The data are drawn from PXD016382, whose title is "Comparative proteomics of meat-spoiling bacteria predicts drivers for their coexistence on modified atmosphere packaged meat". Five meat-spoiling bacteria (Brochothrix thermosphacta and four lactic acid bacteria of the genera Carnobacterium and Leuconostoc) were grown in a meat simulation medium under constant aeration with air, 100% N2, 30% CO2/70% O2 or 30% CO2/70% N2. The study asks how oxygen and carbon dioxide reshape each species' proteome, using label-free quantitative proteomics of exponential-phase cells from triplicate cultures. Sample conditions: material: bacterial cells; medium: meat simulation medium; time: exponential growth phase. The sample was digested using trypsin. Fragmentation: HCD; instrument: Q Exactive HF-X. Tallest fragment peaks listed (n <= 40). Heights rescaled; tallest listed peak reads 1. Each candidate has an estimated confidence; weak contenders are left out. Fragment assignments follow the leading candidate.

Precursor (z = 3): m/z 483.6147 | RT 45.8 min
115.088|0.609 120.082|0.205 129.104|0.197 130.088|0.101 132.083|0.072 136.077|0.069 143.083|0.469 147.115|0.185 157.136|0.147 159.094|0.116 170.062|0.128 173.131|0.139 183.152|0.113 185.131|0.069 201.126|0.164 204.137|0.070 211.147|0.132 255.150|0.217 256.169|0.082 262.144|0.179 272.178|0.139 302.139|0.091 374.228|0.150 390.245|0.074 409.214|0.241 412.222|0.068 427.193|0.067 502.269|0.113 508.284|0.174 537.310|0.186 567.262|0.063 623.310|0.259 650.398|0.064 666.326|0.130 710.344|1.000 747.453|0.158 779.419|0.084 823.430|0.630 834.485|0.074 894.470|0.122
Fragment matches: 147.115 y1 +K, 204.137 y2 +G, 390.245 y4 +SV, 537.310 y5 +F, 650.398 y6 +I, 747.453 y7 +P, 374.228 y7^2, 834.485 y8 +S, 502.269 b5, 129.104 y1-18, 130.088 y1-17, 120.082 immonium F
Likeliest peptide: SKANTLSPIFSVGK - secure, 99%
Modified residues: none
Elemental formula: C65H109N17O20
Backbone bonds with an ion: 8 of 13
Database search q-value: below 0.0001
Observed mass: 1447.822 Da